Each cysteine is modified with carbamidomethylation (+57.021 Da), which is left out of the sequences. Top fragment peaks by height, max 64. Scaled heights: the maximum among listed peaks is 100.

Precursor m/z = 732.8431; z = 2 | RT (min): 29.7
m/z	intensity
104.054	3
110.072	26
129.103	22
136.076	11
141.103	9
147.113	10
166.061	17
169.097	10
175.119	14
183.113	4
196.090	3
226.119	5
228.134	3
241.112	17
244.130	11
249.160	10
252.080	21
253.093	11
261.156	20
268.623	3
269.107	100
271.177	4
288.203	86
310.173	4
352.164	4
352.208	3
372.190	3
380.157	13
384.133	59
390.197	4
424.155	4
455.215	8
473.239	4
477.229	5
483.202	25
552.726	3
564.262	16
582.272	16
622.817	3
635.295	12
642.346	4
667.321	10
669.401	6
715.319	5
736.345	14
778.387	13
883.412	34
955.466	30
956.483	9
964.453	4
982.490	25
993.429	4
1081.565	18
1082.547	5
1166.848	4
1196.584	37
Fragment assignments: {"y1+": 147.113, "y2+": 261.156, "y3+": 390.197, "y4+": 477.229, "y5+": 564.262, "y6+": 635.295, "y7+": 736.345, "y8+": 883.412, "y9+": 982.490, "y10+": 1081.565, "y11+": 1196.584, "y12++": 667.321, "b2+": 269.107, "b3+": 384.133, "b4+": 483.202, "b5+": 582.272, "y1-H2O+": 129.103, "y2-NH3+": 244.130, "y3-H2O+": 372.190, "a2+": 241.112, "internal-HD": 253.093, "internal-HDV": 352.164, "imm. M": 104.054, "imm. H": 110.072}
Top candidate: MHDVVFTASSENK
Match confidence: 99%
Competing matches: none
Formula: C62H97N17O22S; Calculated mass: 1463.6715 Da; Matched intensity: 61%; Cleavages seen: 12 of 12; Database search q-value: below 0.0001; Neutral mass: 1463.672 Da; Residues whose order the peaks leave open: none

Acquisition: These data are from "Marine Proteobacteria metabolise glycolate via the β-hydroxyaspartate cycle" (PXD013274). Sample origin: Paracoccus denitrificans PD1222. The sample: strain: PD1222; material: cells; time: mid-exponential phase; extract: SDS lysate, tryptic peptides (SP3). Protein cleavage by trypsin. Measured on Q Exactive.